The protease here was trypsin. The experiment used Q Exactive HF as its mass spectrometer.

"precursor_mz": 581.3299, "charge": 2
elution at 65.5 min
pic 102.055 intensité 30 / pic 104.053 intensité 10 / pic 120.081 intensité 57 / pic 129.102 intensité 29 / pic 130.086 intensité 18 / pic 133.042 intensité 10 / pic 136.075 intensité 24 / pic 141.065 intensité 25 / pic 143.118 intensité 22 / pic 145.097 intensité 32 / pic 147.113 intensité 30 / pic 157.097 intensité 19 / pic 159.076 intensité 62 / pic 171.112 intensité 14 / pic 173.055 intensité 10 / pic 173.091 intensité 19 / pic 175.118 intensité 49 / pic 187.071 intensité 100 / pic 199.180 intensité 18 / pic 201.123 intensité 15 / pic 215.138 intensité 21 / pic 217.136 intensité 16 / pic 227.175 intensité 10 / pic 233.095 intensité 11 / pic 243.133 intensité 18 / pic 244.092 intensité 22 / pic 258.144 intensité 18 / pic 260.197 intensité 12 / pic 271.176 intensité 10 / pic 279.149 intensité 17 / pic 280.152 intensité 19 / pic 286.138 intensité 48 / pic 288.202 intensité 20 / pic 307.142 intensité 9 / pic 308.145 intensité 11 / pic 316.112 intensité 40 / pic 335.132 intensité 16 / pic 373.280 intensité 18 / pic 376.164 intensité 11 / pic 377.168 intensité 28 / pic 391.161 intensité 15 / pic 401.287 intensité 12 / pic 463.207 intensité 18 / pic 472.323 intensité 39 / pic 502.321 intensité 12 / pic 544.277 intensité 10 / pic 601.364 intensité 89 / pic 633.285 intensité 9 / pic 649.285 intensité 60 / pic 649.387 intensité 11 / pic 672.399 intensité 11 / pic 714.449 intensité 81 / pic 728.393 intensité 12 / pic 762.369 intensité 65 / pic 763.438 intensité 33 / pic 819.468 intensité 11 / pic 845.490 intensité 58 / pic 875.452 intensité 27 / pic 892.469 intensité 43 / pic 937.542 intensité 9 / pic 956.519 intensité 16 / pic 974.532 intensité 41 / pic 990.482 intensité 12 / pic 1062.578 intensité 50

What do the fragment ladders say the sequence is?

Precursor m/z 581.3299, charge 2+, neutral mass 1160.645 Da.

y series, reading in from the C-terminus, initial value water plus a proton (19.018):
y1 147.113: +128.095 = K
y2 260.197: +113.084 = L/I
y3 373.280: +113.083 = L/I
y4 502.321: +129.041 = E
y5 649.387: +147.066 = F
y6 763.438: +114.051 = N
y7 892.469: +129.031 = E
y9 1062.578: +170.109 = tentatively A + V, or G + L/I, order unknown
From the last y ion to the intact peptide (MH+): 99.07 = V

That gives V(170.109 Da)ENFELLK; these steps do not settle the rest. Read L as L or I.

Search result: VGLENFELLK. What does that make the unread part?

- GL: calculated 170.106, observed 170.109
Whole peptide: calculated 1160.644 Da, measured 1160.645.

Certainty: 99%
Explained peaks: 102.055: immonium E; 120.081: immonium F; 129.102: a2; 130.086: y1-NH3; 147.113: y1; 157.097: b2; 260.197: y2; 373.280: y3; 391.161: ENF internal; 502.321: y4; 649.387: y5; 763.438: y6; 875.452: y7-NH3; 892.469: y7; 1062.578: y9
Likely interfering peptide: DGLLLWC(cam)QR [z=2] - 173.055: b2; 175.118: y1; 286.138: b3; 463.207: y3; 649.285: y4; 762.369: y5